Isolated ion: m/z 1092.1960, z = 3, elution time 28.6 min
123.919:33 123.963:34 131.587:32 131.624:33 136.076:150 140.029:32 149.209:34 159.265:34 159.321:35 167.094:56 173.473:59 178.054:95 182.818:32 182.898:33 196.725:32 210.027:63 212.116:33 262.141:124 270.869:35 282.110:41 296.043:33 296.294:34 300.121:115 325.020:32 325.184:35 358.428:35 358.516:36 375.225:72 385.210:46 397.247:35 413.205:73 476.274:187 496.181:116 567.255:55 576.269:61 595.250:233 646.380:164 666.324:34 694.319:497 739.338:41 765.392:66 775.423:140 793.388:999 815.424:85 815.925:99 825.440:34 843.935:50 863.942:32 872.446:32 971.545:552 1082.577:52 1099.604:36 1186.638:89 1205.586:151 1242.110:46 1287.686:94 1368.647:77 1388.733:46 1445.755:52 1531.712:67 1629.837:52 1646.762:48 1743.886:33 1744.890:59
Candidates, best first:
#1 [Carbamidomethyl]-HGEDVVVPSDIYYGGPSGTTSQPVEGLTLDK - unlikely
#2 H[Carbamidomethyl]GEDVVVPSDIYYGGPSGTTSQPVEGLTLDK - unlikely
Positional isomers that this scan does not fully resolve.
Neutral mass: 3273.566 Da
Annotated peaks, assuming the first:
- Imm-Y, 136.076
- a1, 167.094
- y2, 262.141
- int PSD-H2O, 282.110
- int PSD, 300.121
- y3, 375.225
- int PSDI, 413.205
- y4, 476.274
- b4, 496.181
- a5, 567.255
- int PSDIY, 576.269
- b5, 595.250
- y6, 646.380
- a6, 666.324
- b6, 694.319
- int PSDIYY, 739.338
- a7, 765.392
- y7, 775.423
- b7, 793.388
- y16^2, 815.424
- y16^2 isotope, 815.925
- y17^2, 843.935
- y18^2, 872.446
- y9, 971.545
- y10-NH3, 1082.577
- y10, 1099.604
- y11, 1186.638
- b11, 1205.586
- y12, 1287.686
- b12, 1368.647
- y13, 1388.733
- y14, 1445.755
- b13, 1531.712
- y16, 1629.837
- y18, 1743.886
- y18 isotope, 1744.890

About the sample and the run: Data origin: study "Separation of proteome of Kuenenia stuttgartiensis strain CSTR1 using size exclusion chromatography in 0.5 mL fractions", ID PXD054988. Source species: Candidatus Kuenenia stuttgartensis. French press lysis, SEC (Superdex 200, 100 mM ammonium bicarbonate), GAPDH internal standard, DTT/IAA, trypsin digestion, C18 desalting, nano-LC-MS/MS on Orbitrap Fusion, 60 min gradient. Sample conditions: run type: fraction series; strain: CSTR1; material: cell extract; extract: size exclusion fraction F18 (0.5 mL); fraction: F18. The proteins were cleaved with trypsin. Fragmentation by HCD; spectra measured on Orbitrap Fusion.